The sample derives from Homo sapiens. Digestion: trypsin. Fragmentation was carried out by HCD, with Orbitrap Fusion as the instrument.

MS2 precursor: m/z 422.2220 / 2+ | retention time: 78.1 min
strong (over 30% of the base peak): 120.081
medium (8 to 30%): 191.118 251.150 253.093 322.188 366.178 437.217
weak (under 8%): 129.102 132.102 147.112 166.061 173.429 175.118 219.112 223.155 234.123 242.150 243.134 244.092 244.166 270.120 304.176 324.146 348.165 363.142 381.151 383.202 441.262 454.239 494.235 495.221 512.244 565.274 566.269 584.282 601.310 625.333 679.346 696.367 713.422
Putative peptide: FALHDQL (prob. 0.99)
PTMs: none
Molecular formula: C39H58N10O11
Theoretical neutral mass: 842.4287 Da
Error: +0.9 ppm
Bond coverage: 5 of 6
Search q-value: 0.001
From protein: Prenylcysteine oxidase 1-like (PCYOX1L, Q8NBM8)
Protein positions: 437-443
Protein's organism: Homo sapiens
Order taken from the database: H4-D5
Peak annotations:
120.08: imm F
132.10: y1
191.12: a2
219.11: b2
223.16: internal LH-CO
242.15: y2-H2O
243.13: y2-NH3
244.09: internal DQ
251.15: internal LH
253.09: internal HD
322.19: internal ALH
348.17: b6-NH3²⁺
366.18: internal LHD
381.15: internal HDQ
437.22: internal ALHD
494.24: y4-H2O
495.22: y4-NH3
512.24: y4
566.27: b5-H2O
584.28: b5
625.33: y5
679.35: y6-NH3
696.37: y6